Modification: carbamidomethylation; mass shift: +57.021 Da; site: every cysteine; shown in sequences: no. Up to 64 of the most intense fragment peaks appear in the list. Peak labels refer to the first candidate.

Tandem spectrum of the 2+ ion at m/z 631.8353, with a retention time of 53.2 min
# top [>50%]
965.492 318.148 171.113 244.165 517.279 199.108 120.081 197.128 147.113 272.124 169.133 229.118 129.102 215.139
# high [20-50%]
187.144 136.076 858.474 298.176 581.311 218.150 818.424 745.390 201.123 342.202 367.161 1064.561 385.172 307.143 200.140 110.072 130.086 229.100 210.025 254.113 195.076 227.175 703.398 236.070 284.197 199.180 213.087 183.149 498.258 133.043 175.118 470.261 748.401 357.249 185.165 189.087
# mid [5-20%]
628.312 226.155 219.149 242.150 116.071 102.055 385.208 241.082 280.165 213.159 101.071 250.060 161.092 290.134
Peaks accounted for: 102.055 (immonium E), 120.081 (immonium F), 129.102 (y1-H2O), 130.086 (y1-NH3), 147.113 (y1), 171.113 (a2), 199.108 (b2), 200.140 (y2-H2O), 201.123 (y2-NH3), 218.150 (y2), 280.165 (b3-H2O), 284.197 (internal-LVA), 298.176 (b3), 581.311 (y11^2), 703.398 (y7), 818.424 (y8), 965.492 (y9), 1064.561 (y10)
Best hit: TPVFDESGLVAK (99%)
PTMs: none | Formula: C57H91N13O19 | Monoisotopic mass: 1261.6554 Da | Error: +0.5 ppm | Bonds covered: 7 of 11 | Organism: Porites lobata | Observed mass: 1261.656 Da

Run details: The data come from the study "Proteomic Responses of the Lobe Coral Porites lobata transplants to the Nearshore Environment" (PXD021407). Organism of origin: Porites lobata. Coral host S9 fraction in 6 M urea, centrifuged to remove zooxanthellae; reduced, alkylated, trypsin-digested; nanoLC C18 (5-35% acetonitrile, 90 min) on Q Exactive, top-20 DDA, triplicate injections, QC every 5th injection. Sample details: material: coral fragment; extract: host S9 post-mitochondrial protein fraction, tryptic digest. Protease for the digest: trypsin. Mass spectrometer Q Exactive, fragmentation HCD.